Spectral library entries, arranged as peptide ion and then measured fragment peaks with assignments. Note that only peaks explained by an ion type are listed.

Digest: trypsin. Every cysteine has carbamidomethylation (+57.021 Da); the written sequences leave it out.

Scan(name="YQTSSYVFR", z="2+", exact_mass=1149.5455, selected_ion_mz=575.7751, masses=[264.130, 275.097, 292.125, 322.185, 375.162, 393.173, 421.249, 430.211, 462.194, 550.208, 566.301, 567.284, 584.316, 671.339, 758.372, 841.421, 859.424, 969.468, 970.457, 987.486], heights=[4, 9, 19, 12, 2, 7, 6, 2, 2, 5, 3, 3, 18, 22, 31, 10, 100, 22, 6, 4], ion=["a2", "b2-NH3", "b2", "y2", "b3-H2O", "b3", "y3", "y7++", "b4-H2O", "b5-NH3", "y4-H2O", "y4-NH3", "y4", "y5", "y6", "y7-H2O", "y7", "y8-H2O", "y8-NH3", "y8"])
Confidence: confident